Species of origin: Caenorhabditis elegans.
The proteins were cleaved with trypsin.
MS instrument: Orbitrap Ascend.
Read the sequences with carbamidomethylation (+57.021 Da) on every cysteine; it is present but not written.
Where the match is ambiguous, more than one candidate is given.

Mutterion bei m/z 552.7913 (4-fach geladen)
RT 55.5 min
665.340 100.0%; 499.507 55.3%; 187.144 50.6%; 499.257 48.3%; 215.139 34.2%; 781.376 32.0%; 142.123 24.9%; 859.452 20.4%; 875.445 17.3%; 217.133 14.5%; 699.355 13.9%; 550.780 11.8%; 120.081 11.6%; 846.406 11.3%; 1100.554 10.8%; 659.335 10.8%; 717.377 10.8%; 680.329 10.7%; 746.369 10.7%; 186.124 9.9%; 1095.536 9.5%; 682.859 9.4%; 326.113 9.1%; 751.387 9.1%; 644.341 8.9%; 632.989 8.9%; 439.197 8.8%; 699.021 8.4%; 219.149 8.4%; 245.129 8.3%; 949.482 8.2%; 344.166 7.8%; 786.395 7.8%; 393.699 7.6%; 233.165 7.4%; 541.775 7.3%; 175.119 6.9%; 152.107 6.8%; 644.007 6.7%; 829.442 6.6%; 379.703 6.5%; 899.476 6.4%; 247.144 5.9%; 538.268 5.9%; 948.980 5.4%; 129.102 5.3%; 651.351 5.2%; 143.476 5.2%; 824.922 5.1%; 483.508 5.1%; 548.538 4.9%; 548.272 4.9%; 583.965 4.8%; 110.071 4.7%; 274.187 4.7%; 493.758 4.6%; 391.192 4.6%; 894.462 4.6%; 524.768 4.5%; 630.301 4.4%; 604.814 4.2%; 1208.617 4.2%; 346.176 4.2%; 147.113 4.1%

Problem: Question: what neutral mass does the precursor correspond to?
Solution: (m/z − 1.00728) × 4 = 2207.136 Da.

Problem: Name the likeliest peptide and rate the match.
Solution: ITPFTFHGVISNITEM[+15.9949]KEK
Est. probability: 99%
Alternative assignments: nothing close

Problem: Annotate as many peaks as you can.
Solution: {"665.340": "y17+++", "499.507": "y17++++ 13C", "187.144": "a2+", "499.257": "y17++++", "215.139": "b2+", "781.376": "y6+", "875.445": "y15++", "217.133": "internal-PF-CO", "699.355": "y18+++ 13C", "120.081": "immonium F", "717.377": "y6-CH4SO+", "680.329": "y5+", "1095.536": "y9+", "682.859": "y12++", "751.387": "y13++", "632.989": "y16+++", "699.021": "y18+++", "245.129": "internal-PF", "949.482": "y16++ 13C", "948.980": "y16++", "129.102": "y1-H2O+", "824.922": "y14++", "548.538": "prec-NH3++++", "548.272": "y9++", "583.965": "y15+++", "110.071": "immonium H", "391.192": "y6++", "894.462": "y7+", "630.301": "internal-PFTFH", "604.814": "y10++", "1208.617": "y10+", "346.176": "internal-TPF", "147.113": "y1+"}